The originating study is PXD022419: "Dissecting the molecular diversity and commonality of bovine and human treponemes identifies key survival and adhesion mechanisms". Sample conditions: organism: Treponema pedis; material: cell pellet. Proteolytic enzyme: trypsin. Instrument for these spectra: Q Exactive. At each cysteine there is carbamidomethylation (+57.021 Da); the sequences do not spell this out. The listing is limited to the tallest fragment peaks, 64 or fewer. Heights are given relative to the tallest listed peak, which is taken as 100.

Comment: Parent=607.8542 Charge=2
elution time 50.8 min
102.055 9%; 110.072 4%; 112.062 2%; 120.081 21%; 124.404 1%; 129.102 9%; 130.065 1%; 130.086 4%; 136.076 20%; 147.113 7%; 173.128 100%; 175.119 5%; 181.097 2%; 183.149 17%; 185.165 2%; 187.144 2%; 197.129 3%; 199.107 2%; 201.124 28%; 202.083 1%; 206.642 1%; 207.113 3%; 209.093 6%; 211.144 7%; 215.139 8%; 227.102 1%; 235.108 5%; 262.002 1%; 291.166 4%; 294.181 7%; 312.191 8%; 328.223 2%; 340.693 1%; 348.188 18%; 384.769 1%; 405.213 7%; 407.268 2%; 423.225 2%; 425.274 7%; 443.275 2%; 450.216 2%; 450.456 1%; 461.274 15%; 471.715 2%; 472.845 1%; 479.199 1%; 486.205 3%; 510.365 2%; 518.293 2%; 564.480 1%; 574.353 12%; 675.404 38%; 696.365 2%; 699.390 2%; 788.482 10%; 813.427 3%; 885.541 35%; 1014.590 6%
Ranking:
1. SIEPITLLGGSK 99%
Modifications: none | Theoretical neutral mass: 1213.6918 Da | Precursor mass error: +1.7 ppm | Cleavages seen: 9 of 11 | Precursor neutral mass: 1213.694 Da | Order not fixed by the main ion series: S1-I2, G10-S11
Peak annotations: 173.13: a2+; 675.40: y7+; 885.54: y9+; 201.12: b2+; 348.19: y4+; 183.15: internal-PI-CO; 461.27: y5+; 574.35: y6+; 788.48: y8+; 129.10: y1-H2O+; 102.06: E immonium; 215.14: internal-IT; 312.19: internal-PIT; 425.27: internal-PITL; 294.18: internal-PIT-H2O; 147.11: y1+; 211.14: internal-PI; 1014.59: y10+; 209.09: internal-EP-H2O; 291.17: y3+; 130.09: y1-NH3+; 197.13: internal-IT-H2O; 187.14: internal-IT-CO; 443.28: y9++; 328.22: internal-ITL; 199.11: internal-EP-CO; 227.10: internal-EP; 202.08: internal-GGS